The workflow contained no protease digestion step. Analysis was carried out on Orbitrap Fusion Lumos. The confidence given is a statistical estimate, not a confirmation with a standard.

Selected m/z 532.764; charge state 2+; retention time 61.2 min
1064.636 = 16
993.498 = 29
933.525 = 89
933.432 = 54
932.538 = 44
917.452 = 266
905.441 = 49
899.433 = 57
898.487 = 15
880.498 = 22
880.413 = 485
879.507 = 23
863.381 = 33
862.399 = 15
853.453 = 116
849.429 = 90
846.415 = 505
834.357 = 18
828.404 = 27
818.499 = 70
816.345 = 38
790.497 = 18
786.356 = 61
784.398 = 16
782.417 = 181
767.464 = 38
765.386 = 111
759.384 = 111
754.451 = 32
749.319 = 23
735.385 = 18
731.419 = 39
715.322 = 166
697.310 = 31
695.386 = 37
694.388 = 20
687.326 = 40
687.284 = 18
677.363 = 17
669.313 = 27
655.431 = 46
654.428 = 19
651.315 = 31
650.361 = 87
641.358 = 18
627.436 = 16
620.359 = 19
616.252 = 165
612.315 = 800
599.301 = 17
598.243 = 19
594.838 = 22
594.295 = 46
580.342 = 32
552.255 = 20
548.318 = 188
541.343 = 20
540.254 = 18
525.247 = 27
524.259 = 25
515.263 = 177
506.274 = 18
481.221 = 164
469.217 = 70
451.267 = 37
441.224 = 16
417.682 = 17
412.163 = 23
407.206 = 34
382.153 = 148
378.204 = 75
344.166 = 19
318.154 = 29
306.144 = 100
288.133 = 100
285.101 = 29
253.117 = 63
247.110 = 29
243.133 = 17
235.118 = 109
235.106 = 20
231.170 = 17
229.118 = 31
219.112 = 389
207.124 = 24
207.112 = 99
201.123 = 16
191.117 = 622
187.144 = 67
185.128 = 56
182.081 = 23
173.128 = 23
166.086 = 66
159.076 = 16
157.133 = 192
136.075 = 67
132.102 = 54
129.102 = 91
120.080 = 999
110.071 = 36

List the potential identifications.
  FASFPHM[Oxidation]VL: almost certain, 99%

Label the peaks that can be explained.
- 132.102: y(1)
- 231.170: y(2)
- 378.204: y(3)
- 515.263: y(4)
- 612.315: y(5)
- 759.384: y(6)
- 846.415: y(7)
- 917.452: y(8)
- 219.112: b(2)
- 306.144: b(3)
- 687.326: b(6)
- 344.166: b(6)^2
- 834.357: b(7)
- 417.682: b(7)^2
- 933.432: b(8)
- 451.267: y(4)-64
- 548.318: y(5)-64
- 695.386: y(6)-64
- 782.417: y(7)-64
- 828.404: y(7)-18
- 853.453: y(8)-64
- 899.433: y(8)-18
- 288.133: b(3)-18
- 669.313: b(6)-18
- 816.345: b(7)-18
- 191.117: a(2)
- 159.076: internal AS
- 207.112: internal SF-28
- 207.124: internal PH-28
- 235.106: internal SF
- 235.118: internal PH
- 247.110: internal M[Oxidation]V
- 285.101: internal HM[Oxidation]
- 382.153: internal PHM[Oxidation]
- 469.217: internal SFPH
- 481.221: internal PHM[Oxidation]V
- 110.071: Imm-H
- 120.080: Imm-F

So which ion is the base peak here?
m/z: 120.080 | Ion: Imm-F | Description: the immonium ion of phenylalanine

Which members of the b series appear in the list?
b2, b3, b6, b7 and b8.